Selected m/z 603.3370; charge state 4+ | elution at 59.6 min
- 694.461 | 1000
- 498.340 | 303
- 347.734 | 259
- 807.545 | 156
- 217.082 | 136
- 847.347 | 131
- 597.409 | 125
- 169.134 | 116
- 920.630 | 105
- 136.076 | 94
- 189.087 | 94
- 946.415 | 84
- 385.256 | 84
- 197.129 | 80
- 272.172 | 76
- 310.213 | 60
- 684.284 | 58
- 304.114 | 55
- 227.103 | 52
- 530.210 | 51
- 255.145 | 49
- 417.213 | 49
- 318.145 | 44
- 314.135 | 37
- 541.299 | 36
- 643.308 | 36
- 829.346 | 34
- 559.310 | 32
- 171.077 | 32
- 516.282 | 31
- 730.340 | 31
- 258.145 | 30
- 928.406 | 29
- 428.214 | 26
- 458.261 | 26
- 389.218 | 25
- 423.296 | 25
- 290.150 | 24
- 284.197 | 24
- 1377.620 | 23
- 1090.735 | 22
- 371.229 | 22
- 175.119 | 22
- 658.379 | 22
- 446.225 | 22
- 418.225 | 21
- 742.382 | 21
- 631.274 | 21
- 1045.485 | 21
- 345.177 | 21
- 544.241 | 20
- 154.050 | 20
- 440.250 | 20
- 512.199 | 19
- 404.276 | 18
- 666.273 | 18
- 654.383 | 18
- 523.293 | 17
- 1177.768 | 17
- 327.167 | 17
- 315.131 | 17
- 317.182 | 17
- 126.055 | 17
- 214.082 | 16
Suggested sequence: SESPEPGYVVTSSGLLLPVLLPR
Assignment confidence: near certain, 99%
Elemental formula: C110H180N26O34
Theoretical neutral mass: 2409.3155 Da
Bond coverage: 18 of 22
Protein match: Alsin (ALS2, Q96Q42)
Protein's organism: Homo sapiens
Residues whose order the peaks leave open: S1-E2, P4-E5, P6-G7, T11-S12
Peak assignments:
- 136.076: imm(Y)
- 169.134: internal PV-CO
- 175.119: y1
- 189.087: a2
- 197.129: internal PV
- 217.082: b2
- 227.103: internal PE
- 255.145: y2-NH3
- 258.145: internal SGL
- 272.172: y2
- 284.197: internal GLL
- 304.114: b3
- 310.213: internal LPV
- 314.135: internal ESP
- 318.145: internal PGY
- 345.177: internal SSGL
- 347.734: y6++
- 371.229: internal SGLL
- 385.256: y3
- 404.276: y7++
- 417.213: internal PGYV
- 423.296: internal LLPV
- 498.340: y4
- 512.199: b5-H2O
- 516.282: internal PGYVV
- 530.210: b5
- 544.241: internal PEPGY
- 597.409: y5
- 643.308: internal PEPGYV
- 666.273: b7-H2O
- 684.284: b7
- 694.461: y6
- 807.545: y7
- 847.347: b8
- 920.630: y8
- 928.406: b9-H2O
- 946.415: b9
- 1045.485: b10
- 1090.735: y10
- 1177.768: y11
- 1377.620: b14

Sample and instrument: Species sampled: Homo sapiens. The protein sample was treated with trypsin for digestion. Fragmentation mode: HCD.